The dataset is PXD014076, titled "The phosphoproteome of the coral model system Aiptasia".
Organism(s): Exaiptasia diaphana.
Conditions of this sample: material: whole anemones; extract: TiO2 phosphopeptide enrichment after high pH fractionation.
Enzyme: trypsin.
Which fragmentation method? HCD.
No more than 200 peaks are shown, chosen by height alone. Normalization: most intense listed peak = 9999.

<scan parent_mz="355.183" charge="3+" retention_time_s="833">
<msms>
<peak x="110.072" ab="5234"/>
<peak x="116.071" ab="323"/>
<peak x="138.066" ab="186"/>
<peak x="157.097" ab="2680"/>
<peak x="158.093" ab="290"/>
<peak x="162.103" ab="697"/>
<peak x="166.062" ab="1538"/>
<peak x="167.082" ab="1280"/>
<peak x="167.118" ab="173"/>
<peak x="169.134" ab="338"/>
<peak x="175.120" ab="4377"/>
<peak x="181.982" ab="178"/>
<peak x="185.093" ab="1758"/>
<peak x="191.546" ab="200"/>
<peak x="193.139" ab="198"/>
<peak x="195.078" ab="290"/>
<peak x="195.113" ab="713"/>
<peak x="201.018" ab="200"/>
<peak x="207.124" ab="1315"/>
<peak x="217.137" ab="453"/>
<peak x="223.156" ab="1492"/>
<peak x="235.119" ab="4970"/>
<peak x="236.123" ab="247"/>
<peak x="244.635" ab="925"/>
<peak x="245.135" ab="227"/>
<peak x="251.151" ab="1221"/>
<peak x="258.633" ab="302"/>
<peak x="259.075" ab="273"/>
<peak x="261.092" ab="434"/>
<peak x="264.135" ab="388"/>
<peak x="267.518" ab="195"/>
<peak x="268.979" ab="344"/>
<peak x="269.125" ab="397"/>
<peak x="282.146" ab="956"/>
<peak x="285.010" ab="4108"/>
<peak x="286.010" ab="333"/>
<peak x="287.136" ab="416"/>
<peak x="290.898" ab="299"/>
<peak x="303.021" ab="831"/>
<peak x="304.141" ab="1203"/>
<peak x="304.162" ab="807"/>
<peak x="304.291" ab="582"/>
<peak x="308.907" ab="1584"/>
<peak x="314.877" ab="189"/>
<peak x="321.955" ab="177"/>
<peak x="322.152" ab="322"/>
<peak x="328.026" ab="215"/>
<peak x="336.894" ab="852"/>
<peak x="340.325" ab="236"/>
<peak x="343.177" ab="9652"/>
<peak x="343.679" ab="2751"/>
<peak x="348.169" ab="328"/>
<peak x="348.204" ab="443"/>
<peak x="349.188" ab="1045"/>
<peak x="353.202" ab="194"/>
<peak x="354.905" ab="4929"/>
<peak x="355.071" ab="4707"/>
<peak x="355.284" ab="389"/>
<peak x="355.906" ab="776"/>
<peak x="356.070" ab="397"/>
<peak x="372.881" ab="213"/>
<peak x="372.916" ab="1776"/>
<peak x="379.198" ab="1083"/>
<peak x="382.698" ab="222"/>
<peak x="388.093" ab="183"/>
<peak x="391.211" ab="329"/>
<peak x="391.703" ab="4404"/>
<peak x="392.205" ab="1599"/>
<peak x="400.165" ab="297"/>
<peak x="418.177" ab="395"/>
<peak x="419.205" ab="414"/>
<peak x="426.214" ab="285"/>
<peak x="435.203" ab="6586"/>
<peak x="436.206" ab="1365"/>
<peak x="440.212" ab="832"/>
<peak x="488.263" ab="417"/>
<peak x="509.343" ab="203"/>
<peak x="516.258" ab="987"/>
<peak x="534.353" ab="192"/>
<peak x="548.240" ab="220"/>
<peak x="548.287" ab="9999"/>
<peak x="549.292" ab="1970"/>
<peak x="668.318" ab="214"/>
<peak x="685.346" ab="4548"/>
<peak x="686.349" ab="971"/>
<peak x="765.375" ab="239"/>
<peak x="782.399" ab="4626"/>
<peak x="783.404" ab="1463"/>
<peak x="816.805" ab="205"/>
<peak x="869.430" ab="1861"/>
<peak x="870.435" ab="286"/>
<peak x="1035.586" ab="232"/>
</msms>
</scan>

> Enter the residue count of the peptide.
9 amino acid residues.

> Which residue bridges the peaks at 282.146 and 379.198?
Taking the difference yields 97.052, in agreement with proline (P), residue mass 97.053.

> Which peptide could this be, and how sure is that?
PPSPHIMER
Chance of being right: 0.99

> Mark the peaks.
110.072 [immonium H] | 157.097 [int PS-CO] | 158.093 [y1-NH3] | 167.082 [int PS-H2O] | 167.118 [a2] | 175.120 [y1] | 185.093 [int PS] | 195.113 [b2] | 207.124 [int PH-CO] | 223.156 [int HI-CO] | 235.119 [int PH] | 236.123 [int PH isotope] | 251.151 [int HI] | 258.633 [b5^2+] | 261.092 [int ME] | 264.135 [b3-H2O] | 282.146 [b3] | 287.136 [y2-NH3] | 304.141 [int SPH-H2O] | 304.162 [y2] | 322.152 [int SPH] | 343.177 [y5^2+] | 343.679 [y5^2+ isotope] | 348.204 [int PHI] | 379.198 [b4] | 382.698 [y6-H2O^2+] | 391.703 [y6^2+] | 392.205 [y6^2+ isotope] | 418.177 [y3-NH3] | 419.205 [int PSPH] | 426.214 [y7-H2O^2+] | 435.203 [y3] | 436.206 [y3 isotope] | 488.263 [a5] | 516.258 [b5] | 548.287 [y4] | 549.292 [y4 isotope] | 668.318 [y5-NH3] | 685.346 [y5] | 686.349 [y5 isotope] | 765.375 [y6-NH3] | 782.399 [y6] | 783.404 [y6 isotope] | 869.430 [y7] | 870.435 [y7 isotope]

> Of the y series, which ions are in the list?
y1, y2, y3, y4, y5, y6 and y7.

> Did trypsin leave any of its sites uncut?
The peptide contains none.